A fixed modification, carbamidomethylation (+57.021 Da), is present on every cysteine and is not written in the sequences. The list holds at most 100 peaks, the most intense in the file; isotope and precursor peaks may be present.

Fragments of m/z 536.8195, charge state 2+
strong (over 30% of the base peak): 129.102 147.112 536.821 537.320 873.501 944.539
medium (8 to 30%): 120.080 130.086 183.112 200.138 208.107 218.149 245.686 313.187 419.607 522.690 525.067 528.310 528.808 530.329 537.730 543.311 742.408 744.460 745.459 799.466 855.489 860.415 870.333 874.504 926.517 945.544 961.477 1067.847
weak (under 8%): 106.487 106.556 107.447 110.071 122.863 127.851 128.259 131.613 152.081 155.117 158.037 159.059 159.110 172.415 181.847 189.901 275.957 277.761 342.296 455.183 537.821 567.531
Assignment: KAETIAQIAK
Conf.: confident, 99%
Modified residues: none
Elemental formula: C47H85N13O15
Precursor mass error: -4.1 ppm
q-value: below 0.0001
Protein match: Heavy metal efflux pump, CzcA family (Fjoh_4482, A5FBD3)
Organism: Flavobacterium johnsoniae
Observed mass: 1071.624 Da
Assigned peaks: 147.112: y1, 218.149: y2, 530.329: y5, 744.460: y7, 873.501: y8, 944.539: y9, 200.138: b2, 543.311: b5, 742.408: b7, 855.489: b8, 129.102: y1-H2O, 130.086: y1-NH3, 183.112: b2-NH3, 528.310: precursor-NH3++, 536.821: precursor++, 313.187: internal IAQ, 537.320: precursor++ isotope, 537.821: precursor++ 2nd isotope, 745.459: y7 isotope, 874.504: y8 isotope, 945.544: y9 isotope

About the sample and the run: Sample from Flavobacterium johnsoniae UW101. The proteins were cleaved with trypsin. Instrument used: Orbitrap Fusion Lumos.